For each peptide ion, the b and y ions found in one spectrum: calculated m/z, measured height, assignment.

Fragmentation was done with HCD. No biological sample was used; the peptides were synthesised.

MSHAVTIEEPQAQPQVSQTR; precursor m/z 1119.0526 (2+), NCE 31
(175.119, 70) y1+ / (276.167, 60) y2+ / (356.139, 450) b3+ / (404.225, 20) y3+ / (427.176, 859) b4+
(491.257, 170) y4+ / (526.244, 669) b5+ / (590.326, 30) y5+ / (627.292, 310) b6+ / (718.384, 20) y6+
(740.376, 160) b7+ / (815.437, 639) y7+ / (869.419, 210) b8+ / (943.496, 140) y8+ / (998.461, 350) b9+
(1010.016, 60) y18++ / (1014.533, 110) y9+ / (1239.644, 999) y11+ / (1294.610, 20) b12+ / (1368.687, 290) y12+
(1422.668, 90) b13+ / (1497.729, 370) y13+ / (1610.813, 130) y14+ / (1711.861, 170) y15+ / (1810.929, 80) y16+

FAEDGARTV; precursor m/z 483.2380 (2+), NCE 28
(118.086, 10) y1+ / (219.113, 450) b2+ / (219.134, 20) y2+ / (348.155, 50) b3+ / (374.185, 20) y7++
(375.235, 50) y3+ / (409.704, 10) y8++ / (446.272, 40) y4+ / (463.182, 20) b4+ / (503.294, 350) y5+
(618.321, 450) y6+ / (747.363, 999) y7+ / (818.400, 420) y8+

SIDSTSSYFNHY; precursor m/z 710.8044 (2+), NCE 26
(182.081, 30) y1+ / (201.123, 460) b2+ / (316.150, 280) b3+ / (319.140, 110) y2+ / (403.182, 70) b4+
(433.183, 110) y3+ / (504.230, 20) b5+ / (509.717, 10) y8++ / (580.251, 150) y4+ / (610.746, 20) y10++
(667.288, 10) y11++ / (743.315, 160) y5+ / (830.347, 250) y6+ / (917.379, 539) y7+ / (1018.427, 280) y8+
(1105.458, 300) y9+ / (1220.485, 999) y10+

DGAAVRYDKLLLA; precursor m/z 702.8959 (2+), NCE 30
(173.056, 190) b2+ / (203.139, 280) y2+ / (244.093, 390) b3+ / (315.130, 280) b4+ / (316.223, 60) y3+
(414.198, 80) b5+ / (488.746, 90) b9++ / (545.288, 859) b10++ / (557.402, 30) y5+ / (570.299, 140) b6+
(601.830, 999) b11++ / (645.382, 200) y12++ / (658.372, 300) b12++ / (848.390, 380) b8+ / (976.485, 360) b9+
(991.594, 30) y8+ / (1089.569, 340) b10+ / (1202.653, 190) b11+

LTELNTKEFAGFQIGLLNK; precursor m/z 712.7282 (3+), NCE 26
(147.113, 69) y1+ / (215.139, 413) b2+ / (261.156, 172) y2+ / (344.182, 138) b3+ / (374.240, 103) y3+
(457.266, 103) b4+ / (466.782, 103) y8++ / (487.324, 69) y4+ / (544.345, 655) y5+ / (602.814, 69) b11++
(657.429, 482) y6+ / (676.348, 69) b12++ / (740.378, 241) b13++ / (783.438, 103) y14++ / (785.488, 276) y7+
(796.920, 69) b14++ / (840.459, 310) y15++ / (881.972, 103) b16++ / (897.001, 310) y16++ / (932.556, 241) y8+
(961.523, 999) y17++ / (989.578, 344) y9+ / (1012.047, 310) y18++ / (1060.615, 138) y10+ / (1076.562, 69) b9+
(1147.599, 69) b10+ / (1204.621, 103) b11+

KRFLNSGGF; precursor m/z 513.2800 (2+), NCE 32
(166.086, 999) y1+ / (223.108, 380) y2+ / (280.129, 60) y3+ / (285.203, 50) b2+ / (367.161, 60) y4+
(402.230, 70) b7++ / (430.741, 110) b8++ / (545.356, 80) b4+ / (659.399, 250) b5+ / (746.431, 80) b6+
(803.452, 270) b7+ / (860.474, 330) b8+ / (897.458, 50) y8+

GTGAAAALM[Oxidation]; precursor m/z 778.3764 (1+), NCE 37
(166.053, 999) y1+ / (279.137, 759) y2+ / (287.135, 230) b4+ / (350.174, 290) y3+ / (358.172, 200) b5+
(421.212, 240) y4+ / (429.209, 350) b6+ / (500.246, 290) b7+

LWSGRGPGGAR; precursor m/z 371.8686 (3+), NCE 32
(175.119, 110) y1+ / (229.130, 20) y5++ / (300.171, 20) b2+ / (303.178, 10) y3+ / (335.691, 10) y7++
(360.199, 30) y4+ / (364.202, 60) y8++ / (407.718, 999) y9++ / (457.252, 70) y5+ / (500.757, 480) y10++
(514.273, 170) y6+

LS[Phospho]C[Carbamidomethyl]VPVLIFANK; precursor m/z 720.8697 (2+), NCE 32
(147.113, 90) y1+ / (261.156, 60) y2+ / (281.090, 20) b2+ / (332.193, 70) y3+ / (441.120, 10) b3+
(451.279, 110) y8++ / (479.261, 200) y4+ / (540.189, 10) b4+ / (592.345, 90) y5+ / (705.429, 100) y6+
(804.498, 30) y7+ / (901.551, 999) y8+ / (1000.619, 60) y9+ / (1160.650, 40) y10+

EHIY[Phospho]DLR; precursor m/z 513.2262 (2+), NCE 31
(175.119, 120) y1+ / (267.109, 320) b2+ / (288.203, 999) y2+ / (380.193, 70) b3+ / (403.230, 60) y3+
(448.705, 270) y6++ / (646.260, 400) y4+ / (738.249, 100) b5+ / (759.344, 659) y5+

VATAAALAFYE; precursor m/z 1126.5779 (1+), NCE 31
(311.124, 330) y2+ / (343.198, 130) b4+ / (414.235, 410) b5+ / (458.192, 70) y3+ / (485.272, 999) b6+
(598.356, 809) b7+ / (669.393, 549) b8+ / (816.461, 80) b9+

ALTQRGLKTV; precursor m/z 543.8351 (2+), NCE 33
(118.086, 70) y1+ / (185.128, 390) b2+ / (219.134, 559) y2+ / (286.176, 50) b3+ / (347.229, 130) y3+
(401.251, 20) y7++ / (434.772, 70) b8++ / (451.775, 190) y8++ / (485.296, 999) b9++ / (508.317, 120) y9++
(517.334, 20) y5+ / (570.336, 100) b5+ / (627.357, 90) b6+ / (673.436, 60) y6+ / (740.441, 609) b7+
(801.494, 130) y7+ / (868.536, 989) b8+ / (902.542, 619) y8+ / (969.584, 20) b9+ / (1015.626, 20) y9+

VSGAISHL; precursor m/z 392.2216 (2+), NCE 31
(132.102, 70) y1+ / (187.108, 280) b2+ / (269.161, 999) y2+ / (356.193, 759) y3+ / (469.277, 130) y4+
(540.314, 140) y5+ / (597.336, 390) y6+ / (684.367, 729) y7+

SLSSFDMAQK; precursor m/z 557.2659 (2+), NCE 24
(147.113, 70) y1+ / (201.123, 340) b2+ / (275.171, 20) y2+ / (288.155, 70) b3+ / (346.208, 20) y3+
(457.208, 60) y8++ / (477.249, 30) y4+ / (522.256, 20) b5+ / (592.276, 90) y5+ / (739.344, 120) y6+
(826.376, 230) y7+ / (913.408, 999) y8+